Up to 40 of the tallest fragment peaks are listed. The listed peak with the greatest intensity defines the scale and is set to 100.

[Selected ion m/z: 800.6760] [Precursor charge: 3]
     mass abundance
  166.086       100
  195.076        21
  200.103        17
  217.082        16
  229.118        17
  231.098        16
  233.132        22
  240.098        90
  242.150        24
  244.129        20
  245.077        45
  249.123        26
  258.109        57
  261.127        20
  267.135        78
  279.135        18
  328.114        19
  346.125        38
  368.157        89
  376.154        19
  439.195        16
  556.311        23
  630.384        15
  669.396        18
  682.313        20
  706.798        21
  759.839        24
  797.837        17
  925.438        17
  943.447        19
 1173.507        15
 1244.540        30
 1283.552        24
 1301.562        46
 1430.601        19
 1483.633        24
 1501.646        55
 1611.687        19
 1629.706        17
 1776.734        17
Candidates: {"EQQAKDKDAGDDEAQM[Oxidation]IDETF": 0.90}
PTMs: oxidation on M16
Elemental formula: C97H150N26O43S
Error: -0.4 ppm
Explained intensity: 83%
Protein match: Lysine--tRNA ligase (kars-1, Q22099)
Taxon: Caenorhabditis elegans
Assigned peaks:
m/z 166.086: y(1)
m/z 200.103: internal QA
m/z 217.082: internal DE-CO
m/z 229.118: internal ID
m/z 231.098: internal ET
m/z 233.132: internal M[Oxidation]I-CO
m/z 240.098: b(2)-H2O
m/z 244.129: internal KD
m/z 245.077: internal DE
m/z 249.123: y(2)-H2O
m/z 258.109: b(2)
m/z 261.127: internal M[Oxidation]I
m/z 267.135: y(2)
m/z 328.114: internal DET-H2O
m/z 346.125: internal DET
m/z 368.157: b(3)-H2O
m/z 376.154: internal M[Oxidation]ID
m/z 439.195: b(4)-H2O
m/z 682.313: b(6)-H2O
m/z 706.798: b(13)-H2O 2+
m/z 925.438: b(8)-H2O
m/z 943.447: b(8)
m/z 1283.552: b(12)-H2O
m/z 1301.562: b(12)
m/z 1430.601: b(13)
m/z 1483.633: b(14)-H2O
m/z 1501.646: b(14)
m/z 1611.687: b(15)-H2O
m/z 1629.706: b(15)
m/z 1776.734: b(16)

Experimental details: The specimen is from Caenorhabditis elegans. Protein digestion was performed with chymotrypsin.